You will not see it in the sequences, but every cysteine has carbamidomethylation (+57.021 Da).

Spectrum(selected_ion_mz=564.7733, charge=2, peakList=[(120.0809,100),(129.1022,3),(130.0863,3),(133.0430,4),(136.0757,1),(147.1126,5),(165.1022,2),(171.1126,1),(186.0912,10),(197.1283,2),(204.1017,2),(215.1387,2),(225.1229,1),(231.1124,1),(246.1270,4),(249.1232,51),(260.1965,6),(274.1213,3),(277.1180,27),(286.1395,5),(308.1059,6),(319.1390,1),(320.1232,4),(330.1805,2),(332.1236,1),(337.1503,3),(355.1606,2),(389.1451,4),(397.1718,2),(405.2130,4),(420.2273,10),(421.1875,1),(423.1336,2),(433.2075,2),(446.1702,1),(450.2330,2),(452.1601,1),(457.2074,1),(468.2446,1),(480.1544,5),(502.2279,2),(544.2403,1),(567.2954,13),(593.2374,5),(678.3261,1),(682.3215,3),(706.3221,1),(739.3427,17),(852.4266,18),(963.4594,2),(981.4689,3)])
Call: FELGDFCIK
Estimated confidence: high
PTMs: only the fixed ones; Molecular formula: C52H77N11O15S; Calculated monoisotopic mass: 1127.5321 Da; Matched intensity: 83%; Order not fixed by the main ion series: none
Annotation:
| m/z | ion |
|---|---|
| 120.0809 | imm(F) |
| 129.1022 | y1-H2O |
| 130.0863 | y1-NH3 |
| 133.0430 | imm(C(cam)) |
| 147.1126 | y1 |
| 171.1126 | int LG |
| 246.1270 | int CI-CO |
| 249.1232 | a2 |
| 260.1965 | y2 |
| 274.1213 | int CI |
| 277.1180 | b2 |
| 286.1395 | int LGD |
| 308.1059 | int FC |
| 320.1232 | int GDF |
| 420.2273 | y3 |
| 421.1875 | int FCI |
| 423.1336 | int DFC |
| 433.2075 | int LGDF |
| 480.1544 | int GDFC |
| 544.2403 | b5-H2O |
| 567.2954 | y4 |
| 682.3215 | y5 |
| 739.3427 | y6 |
| 852.4266 | y7 |
| 963.4594 | y8-H2O |
| 981.4689 | y8 |

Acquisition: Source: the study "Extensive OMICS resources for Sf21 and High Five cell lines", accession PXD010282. Species listed for the study: Spodoptera frugiperda and Trichoplusia ni. The sample: strain: Sf21; material: cells; extract: tryptic peptides, high pH reversed-phase prefractionated; method: MaxQuant Andromeda peak list, HCD FTMS. Digestion enzyme: trypsin. Where isotope peaks gave a fragment's charge, it was converted to its singly charged m/z.